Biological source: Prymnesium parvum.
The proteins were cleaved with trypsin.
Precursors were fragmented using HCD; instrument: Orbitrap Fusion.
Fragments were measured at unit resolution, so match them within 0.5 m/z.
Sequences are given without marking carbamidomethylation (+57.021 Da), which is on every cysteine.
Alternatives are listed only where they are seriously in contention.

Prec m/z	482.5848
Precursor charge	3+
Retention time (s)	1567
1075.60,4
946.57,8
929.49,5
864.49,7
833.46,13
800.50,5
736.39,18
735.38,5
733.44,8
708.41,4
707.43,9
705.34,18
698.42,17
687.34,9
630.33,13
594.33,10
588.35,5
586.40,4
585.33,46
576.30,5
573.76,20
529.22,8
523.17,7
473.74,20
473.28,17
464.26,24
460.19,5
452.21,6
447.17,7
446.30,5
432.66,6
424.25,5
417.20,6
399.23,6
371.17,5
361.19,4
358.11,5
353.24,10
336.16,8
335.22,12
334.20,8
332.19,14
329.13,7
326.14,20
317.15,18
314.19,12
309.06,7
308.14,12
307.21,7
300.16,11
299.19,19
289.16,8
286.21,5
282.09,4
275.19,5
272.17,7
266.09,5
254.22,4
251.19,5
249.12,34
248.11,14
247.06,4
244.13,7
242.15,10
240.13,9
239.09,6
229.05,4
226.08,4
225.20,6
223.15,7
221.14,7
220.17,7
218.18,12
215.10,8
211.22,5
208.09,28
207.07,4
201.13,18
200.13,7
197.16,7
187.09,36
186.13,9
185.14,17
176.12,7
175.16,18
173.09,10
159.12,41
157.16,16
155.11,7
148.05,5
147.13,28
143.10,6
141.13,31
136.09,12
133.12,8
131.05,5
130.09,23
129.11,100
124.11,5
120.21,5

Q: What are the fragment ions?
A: 129.11 = y1-H2O+; 147.13 = y1+; 159.12 = a2+; 187.09 = b2+; 272.17 = a3+; 275.19 = y2+; 314.19 = y3-H2O+; 332.19 = y3+; 353.24 = y6++ or b4-H2O+; 417.20 = y7++; 447.17 = y4+; 473.74 = y8++; 573.76 = y10++; 576.30 = y5+; 630.33 = y11++; 705.34 = y6+; 833.46 = y7+; 946.57 = y8+; 1075.60 = y9+

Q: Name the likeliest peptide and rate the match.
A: GELAEIKEEDGKK
Confidence: 99%

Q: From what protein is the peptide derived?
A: Glutathione reductase (AB1Y20_022870, A0AB34JC49), residues 263 to 275.

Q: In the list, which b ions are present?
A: b2.

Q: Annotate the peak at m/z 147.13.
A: The peak at m/z 147.13 belongs to y1+, i.e. the last residue (K), charge 1+.